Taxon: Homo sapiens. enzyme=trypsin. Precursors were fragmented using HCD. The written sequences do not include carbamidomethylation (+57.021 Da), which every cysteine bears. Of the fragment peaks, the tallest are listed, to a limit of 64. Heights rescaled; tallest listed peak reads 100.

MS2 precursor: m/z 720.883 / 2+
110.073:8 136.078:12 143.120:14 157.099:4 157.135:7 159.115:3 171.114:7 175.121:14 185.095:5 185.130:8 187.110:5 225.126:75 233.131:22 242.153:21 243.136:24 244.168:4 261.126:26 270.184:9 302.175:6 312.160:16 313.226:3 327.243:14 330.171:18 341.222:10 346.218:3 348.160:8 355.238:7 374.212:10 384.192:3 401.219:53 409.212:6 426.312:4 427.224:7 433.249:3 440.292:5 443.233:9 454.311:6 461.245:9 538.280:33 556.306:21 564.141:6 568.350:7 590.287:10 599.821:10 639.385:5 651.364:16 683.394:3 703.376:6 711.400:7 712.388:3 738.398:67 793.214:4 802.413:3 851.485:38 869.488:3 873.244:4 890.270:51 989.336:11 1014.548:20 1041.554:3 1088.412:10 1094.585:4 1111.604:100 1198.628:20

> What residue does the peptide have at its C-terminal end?
Arginine, R.

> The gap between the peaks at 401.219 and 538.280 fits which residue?
Observed difference: 137.061. Matching residue: histidine (H). Residue mass: 137.059.

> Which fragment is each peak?
- 110.073: immonium H
- 136.078: immonium Y
- 157.099: SP-CO internal
- 159.115: VS-CO internal
- 175.121: y1
- 185.095: SP internal
- 187.110: VS internal
- 225.126: b2-H2O
- 233.131: PY-CO internal
- 243.136: b2
- 261.126: PY internal
- 302.175: a3
- 312.160: b3-H2O
- 330.171: b3
- 348.160: SPY internal
- 374.212: PYI internal
- 384.192: y3-NH3
- 401.219: y3
- 409.212: b4-H2O
- 427.224: b4
- 461.245: SPYI internal
- 538.280: y4
- 556.306: y9^2
- 590.287: b5
- 599.821: y10^2
- 651.364: y5
- 703.376: b6
- 738.398: y6
- 851.485: y7
- 1014.548: y8
- 1094.585: y9-NH3
- 1111.604: y9
- 1198.628: y10

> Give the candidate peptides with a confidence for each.
[Acetyl]-TVSPYISIHPER 99%

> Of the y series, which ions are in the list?
y1, y3, y4, y5, y6, y7, y8, y9 and y10.